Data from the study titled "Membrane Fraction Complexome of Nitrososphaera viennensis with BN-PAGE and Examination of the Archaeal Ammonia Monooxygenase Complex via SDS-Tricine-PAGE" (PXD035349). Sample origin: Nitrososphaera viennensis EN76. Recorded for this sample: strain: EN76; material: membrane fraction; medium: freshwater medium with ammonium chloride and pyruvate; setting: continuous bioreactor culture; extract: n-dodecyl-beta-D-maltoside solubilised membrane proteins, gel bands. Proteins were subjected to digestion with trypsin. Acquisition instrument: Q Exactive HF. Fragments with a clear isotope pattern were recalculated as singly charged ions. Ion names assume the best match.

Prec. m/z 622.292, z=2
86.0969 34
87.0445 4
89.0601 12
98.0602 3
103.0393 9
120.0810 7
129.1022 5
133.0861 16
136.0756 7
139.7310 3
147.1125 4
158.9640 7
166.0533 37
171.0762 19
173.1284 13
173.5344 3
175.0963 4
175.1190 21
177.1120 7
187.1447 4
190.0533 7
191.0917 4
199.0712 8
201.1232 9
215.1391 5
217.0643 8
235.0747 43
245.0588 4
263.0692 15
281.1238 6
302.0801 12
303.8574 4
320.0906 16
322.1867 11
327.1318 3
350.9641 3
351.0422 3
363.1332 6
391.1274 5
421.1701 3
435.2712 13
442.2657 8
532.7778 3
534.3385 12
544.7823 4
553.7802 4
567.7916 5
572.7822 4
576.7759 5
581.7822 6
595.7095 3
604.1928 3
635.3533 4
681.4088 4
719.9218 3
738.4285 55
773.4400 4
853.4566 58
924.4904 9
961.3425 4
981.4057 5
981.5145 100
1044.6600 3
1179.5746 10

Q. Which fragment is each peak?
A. imm. L/I (86.0969), imm. F (120.0810), y1 (175.1190), b2-CH4SO (199.0712), a2 (235.0747), b2-H2O (245.0588), b2 (263.0692), b3-H2O (302.0801), b3 (320.0906), y2 (322.1867), b4-CH4SO (327.1318), a4 (363.1332), b4 (391.1274), y3 (435.2712), y4 (534.3385), y5 (681.4088), y6 (738.4285), y7 (853.4566), y8 (924.4904), y9 (981.5145)

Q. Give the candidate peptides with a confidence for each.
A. N[Deamidated]M[Oxidation]GADGFVLFR (prob. 99%)

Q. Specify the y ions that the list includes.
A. y1, y2, y3, y4, y5, y6, y7, y8 and y9.